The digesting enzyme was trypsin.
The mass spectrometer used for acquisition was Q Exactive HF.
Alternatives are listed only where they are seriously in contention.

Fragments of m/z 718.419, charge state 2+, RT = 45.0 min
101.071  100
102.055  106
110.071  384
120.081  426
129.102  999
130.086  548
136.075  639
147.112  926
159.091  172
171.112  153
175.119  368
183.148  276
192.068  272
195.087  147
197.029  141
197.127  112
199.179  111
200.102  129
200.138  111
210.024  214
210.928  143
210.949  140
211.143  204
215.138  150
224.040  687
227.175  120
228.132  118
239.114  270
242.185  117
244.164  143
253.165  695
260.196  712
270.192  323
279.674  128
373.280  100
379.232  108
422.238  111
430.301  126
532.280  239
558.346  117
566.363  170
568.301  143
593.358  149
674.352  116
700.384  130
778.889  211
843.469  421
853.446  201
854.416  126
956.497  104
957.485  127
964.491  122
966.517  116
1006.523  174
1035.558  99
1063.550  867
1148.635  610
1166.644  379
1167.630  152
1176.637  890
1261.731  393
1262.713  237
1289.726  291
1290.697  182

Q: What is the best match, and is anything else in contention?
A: LRPIFSEYGLLK (prob. 0.99)

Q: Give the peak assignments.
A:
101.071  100 [unknown]
102.055  106 [imm. E]
110.071  384 [unknown]
120.081  426 [imm. F]
129.102  999 [y1-H2O]
130.086  548 [y1-NH3]
136.075  639 [imm. Y]
147.112  926 [y1]
159.091  172 [unknown]
171.112  153 [int. GL]
175.119  368 [unknown]
183.148  276 [int. PI-CO]
192.068  272 [unknown]
195.087  147 [unknown]
197.029  141 [unknown]
197.127  112 [unknown]
199.179  111 [int. LL-CO]
200.102  129 [unknown]
200.138  111 [unknown]
210.024  214 [unknown]
210.928  143 [unknown]
210.949  140 [unknown]
211.143  204 [int. PI]
215.138  150 [unknown]
224.040  687 [unknown]
227.175  120 [int. LL]
228.132  118 [unknown]
239.114  270 [unknown]
242.185  117 [y2-H2O]
244.164  143 [unknown]
253.165  695 [b2-NH3]
260.196  712 [y2]
270.192  323 [b2]
279.674  128 [unknown]
373.280  100 [y3]
379.232  108 [unknown]
422.238  111 [b7^2]
430.301  126 [y4]
532.280  239 [b9^2]
558.346  117 [unknown]
566.363  170 [unknown]
568.301  143 [unknown]
593.358  149 [y5]
674.352  116 [unknown]
700.384  130 [unknown]
778.889  211 [unknown]
843.469  421 [b7]
853.446  201 [unknown]
854.416  126 [unknown]
956.497  104 [y8]
957.485  127 [unknown]
964.491  122 [unknown]
966.517  116 [unknown]
1006.523  174 [b8]
1035.558  99 [a9]
1063.550  867 [b9]
1148.635  610 [y10-H2O]
1166.644  379 [y10]
1167.630  152 [unknown]
1176.637  890 [b10]
1261.731  393 [a11]
1262.713  237 [unknown]
1289.726  291 [b11]
1290.697  182 [unknown]

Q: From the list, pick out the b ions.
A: b2, b7, b8, b9, b10 and b11.

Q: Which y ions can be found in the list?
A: y1, y2, y3, y4, y5, y8 and y10.

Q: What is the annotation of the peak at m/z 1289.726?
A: The signal at m/z 1289.726 corresponds to b11, namely the first 11 residues (LRPIFSEYGLL), charge 1+.

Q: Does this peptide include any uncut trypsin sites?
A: None present.